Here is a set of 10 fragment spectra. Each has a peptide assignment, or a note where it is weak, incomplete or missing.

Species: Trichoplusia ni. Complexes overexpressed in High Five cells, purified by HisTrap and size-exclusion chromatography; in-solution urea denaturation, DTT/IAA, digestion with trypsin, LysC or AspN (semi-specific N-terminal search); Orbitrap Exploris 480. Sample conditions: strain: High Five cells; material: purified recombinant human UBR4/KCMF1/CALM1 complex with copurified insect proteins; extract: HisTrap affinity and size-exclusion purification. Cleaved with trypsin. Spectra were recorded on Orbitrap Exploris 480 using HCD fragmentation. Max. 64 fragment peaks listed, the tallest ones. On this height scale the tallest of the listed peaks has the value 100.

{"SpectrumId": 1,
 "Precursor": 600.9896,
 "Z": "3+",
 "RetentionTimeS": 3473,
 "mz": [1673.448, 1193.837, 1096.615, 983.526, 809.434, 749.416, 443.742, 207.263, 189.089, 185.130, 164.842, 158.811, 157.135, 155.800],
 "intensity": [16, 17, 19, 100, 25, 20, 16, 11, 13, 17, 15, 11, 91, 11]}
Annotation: 749.416 y5; 443.742 y6^2+; 983.526 y7; 1096.615 y8; 185.130 b2; 157.135 a2; 189.089 int. ST
Rank 1: AISTGQFLPHWFLQR
Confidence in the match: fairly high
Matched intensity: 72% | Residues the ladder does not order: A1-I2, S3-F7, W11-R15

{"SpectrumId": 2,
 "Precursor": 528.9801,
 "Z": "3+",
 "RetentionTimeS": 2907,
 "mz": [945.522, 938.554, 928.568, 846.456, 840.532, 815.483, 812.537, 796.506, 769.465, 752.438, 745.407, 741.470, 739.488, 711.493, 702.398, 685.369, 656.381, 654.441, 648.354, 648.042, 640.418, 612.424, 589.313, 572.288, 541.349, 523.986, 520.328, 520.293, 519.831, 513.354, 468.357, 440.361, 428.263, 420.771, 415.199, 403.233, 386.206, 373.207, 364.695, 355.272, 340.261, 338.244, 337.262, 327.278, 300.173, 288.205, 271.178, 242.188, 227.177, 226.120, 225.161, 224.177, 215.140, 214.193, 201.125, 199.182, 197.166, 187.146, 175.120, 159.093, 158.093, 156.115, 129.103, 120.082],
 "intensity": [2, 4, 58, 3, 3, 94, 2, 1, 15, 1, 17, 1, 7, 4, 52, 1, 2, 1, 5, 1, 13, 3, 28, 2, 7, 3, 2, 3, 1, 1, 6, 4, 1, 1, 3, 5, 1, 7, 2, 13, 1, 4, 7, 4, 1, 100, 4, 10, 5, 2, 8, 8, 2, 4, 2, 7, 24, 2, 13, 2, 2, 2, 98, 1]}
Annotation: 175.120 y1; 520.293 y4; 648.354 y5; 745.407 y6; 373.207 y6^2+; 846.456 y7; 945.522 y8; 158.093 b3^2+; 428.263 b4; 541.349 b5; 271.178 b5^2+; 640.418 b6; 739.488 b7; 840.532 b8; 420.771 b8^2+; 364.695 y6-17^2+; 513.354 a5; 612.424 a6; 711.493 a7; 812.537 a8
Rank 1: TRGLLVVTPQLMTR
Confidence in the match: fairly high
Matched intensity: 14% | Residues the ladder does not order: T1-G3, L11-T13

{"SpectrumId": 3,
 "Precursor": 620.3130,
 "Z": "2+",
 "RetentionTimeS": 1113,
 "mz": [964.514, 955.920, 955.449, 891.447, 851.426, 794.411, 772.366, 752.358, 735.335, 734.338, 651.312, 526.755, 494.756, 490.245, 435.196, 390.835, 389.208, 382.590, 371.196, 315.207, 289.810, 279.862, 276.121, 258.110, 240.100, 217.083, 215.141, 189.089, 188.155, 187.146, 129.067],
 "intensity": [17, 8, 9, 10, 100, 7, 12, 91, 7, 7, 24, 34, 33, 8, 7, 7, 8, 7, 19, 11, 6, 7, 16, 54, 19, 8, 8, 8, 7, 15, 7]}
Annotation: 651.312 y6; 752.358 y7; 851.426 y8; 964.514 y9; 276.121 b3; 389.208 b4; 735.335 y7-17; 258.110 b3-18; 371.196 b4-18; 187.146 int. TI-28; 189.089 int. ST; 215.141 int. TI
Rank 1: SSTIVTNSSTSR
Confidence in the match: fairly high
Matched intensity: 63% | Residues the ladder does not order: S1-T3, N7-R12

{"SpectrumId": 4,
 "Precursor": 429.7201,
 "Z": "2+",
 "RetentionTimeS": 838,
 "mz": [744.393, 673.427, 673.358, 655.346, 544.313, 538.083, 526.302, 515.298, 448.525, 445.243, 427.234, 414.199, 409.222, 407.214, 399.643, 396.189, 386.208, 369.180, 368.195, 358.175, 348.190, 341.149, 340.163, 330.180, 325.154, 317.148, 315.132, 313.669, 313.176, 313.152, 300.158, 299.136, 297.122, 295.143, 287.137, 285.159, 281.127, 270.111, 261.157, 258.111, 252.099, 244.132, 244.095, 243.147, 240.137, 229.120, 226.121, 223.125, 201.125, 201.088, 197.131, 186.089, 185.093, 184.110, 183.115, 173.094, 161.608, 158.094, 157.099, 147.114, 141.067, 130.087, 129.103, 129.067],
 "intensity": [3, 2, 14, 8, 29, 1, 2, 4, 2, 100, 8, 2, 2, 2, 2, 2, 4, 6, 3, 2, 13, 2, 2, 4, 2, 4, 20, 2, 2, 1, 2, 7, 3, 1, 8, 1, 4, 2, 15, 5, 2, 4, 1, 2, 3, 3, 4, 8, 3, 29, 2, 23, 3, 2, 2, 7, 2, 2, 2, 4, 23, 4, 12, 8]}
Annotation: 147.114 y1; 261.157 y2; 348.190 y3; 445.243 y4; 223.125 y4^2+; 544.313 y5; 673.358 y6; 744.393 y7; 186.089 b3; 315.132 b4; 414.199 b5; 129.103 y1-18; 130.087 y1-17; 243.147 y2-18; 244.132 y2-17; 330.180 y3-18; 427.234 y4-18; 526.302 y5-18; 655.346 y6-18; 297.122 b4-18; 396.189 b5-18; 158.094 a3; 287.137 a4; 386.208 a5; 129.067 int. GA; 157.099 int. PS-28; 173.094 int. AE-28; 185.093 int. PS; 197.131 int. VP; 201.088 int. AE; 201.125 int. EV-28; 229.120 int. EV; 258.111 int. GAE; 281.127 int. PSN-18; 299.136 int. PSN; 300.158 int. AEV
Rank 1: GGAEVPSNK
Confidence in the match: high
Matched intensity: 81% | Residues the ladder does not order: none

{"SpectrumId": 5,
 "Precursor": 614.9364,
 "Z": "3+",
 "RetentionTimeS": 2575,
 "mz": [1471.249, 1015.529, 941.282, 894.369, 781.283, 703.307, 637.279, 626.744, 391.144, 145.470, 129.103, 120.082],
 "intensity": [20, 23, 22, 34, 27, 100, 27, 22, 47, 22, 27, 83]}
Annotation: 703.307 y5; 781.283 b6; 391.144 b6^2+; 894.369 b7; 120.082 imm F
Rank 1: C(cam)PHC(cam)PEIFVSYYDR
Confidence in the match: low

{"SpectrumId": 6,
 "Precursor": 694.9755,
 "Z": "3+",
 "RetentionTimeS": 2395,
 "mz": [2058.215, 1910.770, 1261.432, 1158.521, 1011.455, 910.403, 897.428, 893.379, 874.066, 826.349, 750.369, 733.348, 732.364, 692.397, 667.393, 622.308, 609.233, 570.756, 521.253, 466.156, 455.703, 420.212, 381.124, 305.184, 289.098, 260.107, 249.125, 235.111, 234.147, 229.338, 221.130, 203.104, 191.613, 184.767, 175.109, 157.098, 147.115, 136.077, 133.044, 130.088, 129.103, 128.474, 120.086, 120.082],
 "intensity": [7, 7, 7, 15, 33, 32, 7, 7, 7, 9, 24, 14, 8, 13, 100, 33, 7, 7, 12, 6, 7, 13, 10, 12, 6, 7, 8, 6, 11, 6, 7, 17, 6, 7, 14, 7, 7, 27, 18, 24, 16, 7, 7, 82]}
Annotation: 147.115 y1; 234.147 y2; 305.184 y3; 420.212 y4; 622.308 y6; 750.369 y7; 910.403 y8; 455.703 y8^2+; 1011.455 y9; 1158.521 y10; 203.104 b2; 826.349 b8; 129.103 y1-18; 130.088 y1-17; 732.364 y7-18; 733.348 y7-17; 893.379 y8-17; 570.756 y10-18^2+; 175.109 a2; 157.098 int. GV; 221.130 int. FT-28; 249.125 int. FT; 260.107 int. C(cam)V; 289.098 int. C(cam)Q; 381.124 int. YGC(cam); 120.082 imm F; 133.044 imm C(cam); 136.077 imm Y
Rank 1: TTYGC(cam)VSGVFTC(cam)QTTDASK
Confidence in the match: high
Matched intensity: 69% | Residues the ladder does not order: Y3-G8

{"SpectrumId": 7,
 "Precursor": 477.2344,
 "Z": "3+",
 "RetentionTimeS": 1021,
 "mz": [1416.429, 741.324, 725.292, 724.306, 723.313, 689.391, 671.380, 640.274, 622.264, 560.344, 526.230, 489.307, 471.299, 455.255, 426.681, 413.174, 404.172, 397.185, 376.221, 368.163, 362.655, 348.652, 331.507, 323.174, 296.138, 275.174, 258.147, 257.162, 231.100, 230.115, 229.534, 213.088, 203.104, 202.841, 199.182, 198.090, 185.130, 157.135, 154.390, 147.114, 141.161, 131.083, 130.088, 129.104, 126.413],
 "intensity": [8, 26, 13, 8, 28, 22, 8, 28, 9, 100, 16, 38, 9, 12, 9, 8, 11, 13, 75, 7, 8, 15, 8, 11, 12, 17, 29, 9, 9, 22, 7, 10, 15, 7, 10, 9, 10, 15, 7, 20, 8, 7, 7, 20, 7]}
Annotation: 147.114 y1; 275.174 y2; 376.221 y3; 489.307 y4; 560.344 y5; 689.391 y6; 296.138 b3; 397.185 b4; 526.230 b5; 640.274 b6; 741.324 b7; 129.104 y1-18; 130.088 y1-17; 257.162 y2-18; 258.147 y2-17; 471.299 y4-18; 671.380 y6-18; 622.264 b6-18; 723.313 b7-18; 362.655 b7-17^2+; 426.681 b8-18^2+; 131.083 a2; 157.135 int. AL-28; 185.130 int. AL; 203.104 int. TE-28; 213.088 int. TE-18; 230.115 int. TQ; 231.100 int. TE
Rank 1: ASHTENTEALTQK
Confidence in the match: high
Matched intensity: 79% | Residues the ladder does not order: A1-H3

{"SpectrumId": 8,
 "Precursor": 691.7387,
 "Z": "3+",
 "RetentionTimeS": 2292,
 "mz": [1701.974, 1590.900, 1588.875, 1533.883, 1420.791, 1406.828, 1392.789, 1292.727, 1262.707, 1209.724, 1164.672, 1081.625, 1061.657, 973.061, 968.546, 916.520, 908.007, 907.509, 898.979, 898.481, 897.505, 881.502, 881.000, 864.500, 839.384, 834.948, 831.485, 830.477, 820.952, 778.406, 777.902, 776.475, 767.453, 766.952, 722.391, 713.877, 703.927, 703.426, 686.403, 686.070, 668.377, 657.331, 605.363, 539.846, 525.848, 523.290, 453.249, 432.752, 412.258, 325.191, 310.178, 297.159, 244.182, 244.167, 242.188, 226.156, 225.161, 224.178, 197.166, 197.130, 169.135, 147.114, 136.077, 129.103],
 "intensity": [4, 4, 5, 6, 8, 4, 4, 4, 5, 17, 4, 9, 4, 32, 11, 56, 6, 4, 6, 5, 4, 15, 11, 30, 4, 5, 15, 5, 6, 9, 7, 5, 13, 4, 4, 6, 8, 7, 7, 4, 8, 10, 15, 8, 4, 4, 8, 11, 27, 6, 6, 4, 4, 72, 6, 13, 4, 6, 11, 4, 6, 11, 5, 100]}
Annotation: 147.114 y1; 244.167 y2; 412.258 y4; 668.377 y6; 767.453 y7; 864.500 y8; 432.752 y8^2+; 1262.707 y12; 830.477 y15^2+; 881.000 y16^2+; 916.520 y17^2+; 973.061 y18^2+; 242.188 b2; 539.846 b10^2+; 1209.724 b11; 605.363 b11^2+; 703.426 b13^2+; 831.485 b15^2+; 129.103 y1-18; 226.156 y2-18; 523.290 y5-17; 907.509 y17-18^2+; 908.007 y17-17^2+; 224.178 b2-18; 225.161 b2-17; 1061.657 b10-17; 686.070 p-17^3+; 169.135 int. PV-28; 197.130 int. PV; 297.159 int. QPA; 325.191 int. PVQ; 453.249 int. PVQQ; 686.403 p-17^3+ 13C; 703.927 b13^2+ 13C; 881.502 y16^2+ 13C
Rank 1: KLATQLRGPLMPVQQPAPK
Confidence in the match: high
Matched intensity: 77% | Residues the ladder does not order: Q5-R7, G8-L10, P16-A17

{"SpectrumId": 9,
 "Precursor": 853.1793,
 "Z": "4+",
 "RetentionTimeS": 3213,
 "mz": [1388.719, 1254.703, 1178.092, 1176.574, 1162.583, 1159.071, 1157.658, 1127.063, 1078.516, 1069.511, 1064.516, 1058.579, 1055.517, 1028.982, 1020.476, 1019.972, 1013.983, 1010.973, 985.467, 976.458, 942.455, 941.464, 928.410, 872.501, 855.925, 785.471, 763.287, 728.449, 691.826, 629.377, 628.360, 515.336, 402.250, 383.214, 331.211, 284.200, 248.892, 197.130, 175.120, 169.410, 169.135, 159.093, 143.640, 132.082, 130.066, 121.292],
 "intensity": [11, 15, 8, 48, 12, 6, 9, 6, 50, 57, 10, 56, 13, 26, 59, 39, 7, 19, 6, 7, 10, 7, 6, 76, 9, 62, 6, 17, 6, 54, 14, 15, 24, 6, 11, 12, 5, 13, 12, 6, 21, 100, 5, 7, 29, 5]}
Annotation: 175.120 y1; 331.211 y3; 402.250 y4; 515.336 y5; 629.377 y6; 728.449 y7; 785.471 y8; 872.501 y9; 1058.579 y10; 1157.658 y11; 1254.703 y12; 284.200 b3; 941.464 b9; 855.925 b16^2+; 985.467 b19^2+; 1028.982 b20^2+; 1078.516 b21^2+; 1176.574 b23^2+; 976.458 b19-18^2+; 1019.972 b20-18^2+; 1069.511 b21-18^2+; 169.135 int. VP-28; 197.130 int. VP; 383.214 int. PVW; 159.093 imm W; 1020.476 b20-18^2+ 13C
Rank 1: LGIATTSC(cam)HGYIIGEHGDSSVPVWSGVNIAGVR
Confidence in the match: high
Matched intensity: 81% | Residues the ladder does not order: L1-I3, A4-H9, G10-H16, G17-S19, G31-V32

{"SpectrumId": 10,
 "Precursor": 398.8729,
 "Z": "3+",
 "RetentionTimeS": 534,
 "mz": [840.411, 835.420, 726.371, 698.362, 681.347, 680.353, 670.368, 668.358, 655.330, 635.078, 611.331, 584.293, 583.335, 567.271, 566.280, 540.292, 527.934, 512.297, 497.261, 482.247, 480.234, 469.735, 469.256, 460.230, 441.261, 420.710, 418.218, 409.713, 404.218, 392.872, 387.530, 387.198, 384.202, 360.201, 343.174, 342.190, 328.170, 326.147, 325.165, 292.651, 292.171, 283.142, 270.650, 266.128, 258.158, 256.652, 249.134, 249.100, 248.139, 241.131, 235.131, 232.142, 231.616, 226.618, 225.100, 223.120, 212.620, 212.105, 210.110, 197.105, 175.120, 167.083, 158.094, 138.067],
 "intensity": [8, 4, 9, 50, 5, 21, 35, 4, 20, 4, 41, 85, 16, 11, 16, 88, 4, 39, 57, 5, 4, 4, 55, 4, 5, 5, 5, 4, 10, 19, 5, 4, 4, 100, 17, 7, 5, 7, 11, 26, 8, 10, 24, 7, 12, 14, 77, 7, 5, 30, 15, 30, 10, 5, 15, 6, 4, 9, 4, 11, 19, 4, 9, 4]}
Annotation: 175.120 y1; 232.142 y2; 360.201 y3; 497.261 y4; 249.134 y4^2+; 584.293 y5; 292.651 y5^2+; 655.330 y6; 328.170 y6^2+; 726.371 y7; 840.411 y8; 420.710 y8^2+; 258.158 b2; 469.256 b4; 235.131 b4^2+; 540.292 b5; 270.650 b5^2+; 611.331 b6; 698.362 b7; 835.420 b8; 418.218 b8^2+; 482.247 b9^2+; 158.094 y1-17; 342.190 y3-18; 343.174 y3-17; 480.234 y4-17; 566.280 y5-18; 567.271 y5-17; 460.230 y9-18^2+; 241.131 b2-17; 226.618 b4-17^2+; 680.353 b7-18; 441.261 a4; 512.297 a5; 583.335 a6; 670.368 a7; 392.872 p-18^3+; 197.105 int. SH-28; 212.105 int. PN; 225.100 int. SH; 266.128 int. HQ; 283.142 int. PNA
Rank 1: TRPNAASHQGR
Confidence in the match: high
Matched intensity: 89% | Residues the ladder does not order: T1-R2